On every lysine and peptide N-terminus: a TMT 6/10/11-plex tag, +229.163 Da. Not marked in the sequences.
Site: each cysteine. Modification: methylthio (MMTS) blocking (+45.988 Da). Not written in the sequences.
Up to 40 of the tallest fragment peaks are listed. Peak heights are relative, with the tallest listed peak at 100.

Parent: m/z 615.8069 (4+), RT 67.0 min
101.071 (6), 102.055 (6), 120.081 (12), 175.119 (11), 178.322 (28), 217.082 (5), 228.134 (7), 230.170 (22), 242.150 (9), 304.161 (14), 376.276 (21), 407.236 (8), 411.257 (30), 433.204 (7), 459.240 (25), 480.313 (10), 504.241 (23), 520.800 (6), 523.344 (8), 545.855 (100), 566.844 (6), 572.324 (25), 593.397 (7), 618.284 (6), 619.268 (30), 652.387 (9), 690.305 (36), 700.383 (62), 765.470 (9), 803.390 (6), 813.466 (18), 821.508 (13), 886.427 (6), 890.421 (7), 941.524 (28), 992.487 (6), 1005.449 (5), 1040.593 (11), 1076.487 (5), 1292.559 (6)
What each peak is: immonium Q = 101.071 | immonium E = 102.055 | y1 = 175.119 | int SE = 217.082 | int QV = 228.134 | tag ion = 230.170 | int LQ = 242.150 | y2 = 304.161 | y3 = 433.204 | b2 = 459.240 | y4 = 504.241 | b3 = 572.324 | y5 = 619.268 | y6 = 690.305 | b4 = 700.383 | y7 = 803.390 | b5 = 813.466 | y8 = 890.421 | b6 = 941.524 | y18-H2O++ = 992.487 | y9 = 1005.449 | b7 = 1040.593 | y10 = 1076.487 | y12 = 1292.559
Leading candidate: NDLQLQVQSEADSLADAEER [secure, 99%]
Elemental formula: C98[13C]4H167N28[15N]O41
Calculated mass: 2459.1979 Da
Matched intensity: 58%
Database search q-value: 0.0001
Order taken from the database: N1-D2, S9-E10

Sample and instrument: The sample was prepared from Mus musculus. Digestion protease: trypsin. Instrument used: Orbitrap Fusion Lumos.